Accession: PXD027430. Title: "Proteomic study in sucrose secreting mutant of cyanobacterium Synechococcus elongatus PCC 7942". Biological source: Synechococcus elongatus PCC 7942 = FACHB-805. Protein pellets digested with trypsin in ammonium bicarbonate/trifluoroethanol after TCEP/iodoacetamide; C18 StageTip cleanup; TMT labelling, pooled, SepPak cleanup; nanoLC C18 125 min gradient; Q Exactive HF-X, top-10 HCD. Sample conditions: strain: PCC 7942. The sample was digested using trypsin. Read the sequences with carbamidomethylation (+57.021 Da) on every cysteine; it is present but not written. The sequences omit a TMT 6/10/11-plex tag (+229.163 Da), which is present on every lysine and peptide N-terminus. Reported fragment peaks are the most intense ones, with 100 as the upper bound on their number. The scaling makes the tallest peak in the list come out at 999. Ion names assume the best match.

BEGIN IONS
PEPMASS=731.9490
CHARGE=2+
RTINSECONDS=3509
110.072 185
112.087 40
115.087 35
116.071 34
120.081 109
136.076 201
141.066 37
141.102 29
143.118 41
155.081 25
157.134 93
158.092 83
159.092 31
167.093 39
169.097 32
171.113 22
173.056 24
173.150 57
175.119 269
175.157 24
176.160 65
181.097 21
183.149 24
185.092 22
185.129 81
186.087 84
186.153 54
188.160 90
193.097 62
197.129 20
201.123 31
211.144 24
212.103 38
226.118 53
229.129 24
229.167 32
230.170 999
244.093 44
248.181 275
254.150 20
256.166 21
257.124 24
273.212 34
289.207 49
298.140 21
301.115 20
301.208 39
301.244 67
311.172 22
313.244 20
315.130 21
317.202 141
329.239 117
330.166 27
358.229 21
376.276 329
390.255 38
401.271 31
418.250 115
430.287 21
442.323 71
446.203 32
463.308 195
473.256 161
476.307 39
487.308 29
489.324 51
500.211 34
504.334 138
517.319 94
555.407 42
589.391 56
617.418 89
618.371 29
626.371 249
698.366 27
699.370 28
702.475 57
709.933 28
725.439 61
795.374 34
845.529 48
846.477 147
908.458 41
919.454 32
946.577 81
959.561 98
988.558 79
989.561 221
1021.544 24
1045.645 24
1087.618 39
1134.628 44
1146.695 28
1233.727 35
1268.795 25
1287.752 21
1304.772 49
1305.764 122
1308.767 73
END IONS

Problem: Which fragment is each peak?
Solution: 230.17 [tag ion]; 289.21 [a1]; 317.20 [b1]; 330.17 [TDL internal]; 376.28 [y1]; 390.26 [a2]; 418.25 [b2]; 487.31 [y2-17]; 489.32 [a3]; 504.33 [y2]; 517.32 [b3]; 617.42 [y3]; 618.37 [b4]; 845.53 [y5]; 846.48 [b6]; 946.58 [y6]; 959.56 [b7]; 1045.65 [y7]; 1087.62 [b8]; 1146.70 [y8]

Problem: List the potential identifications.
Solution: STVTDLLQK
Est. probability: 99%
Next best: nothing close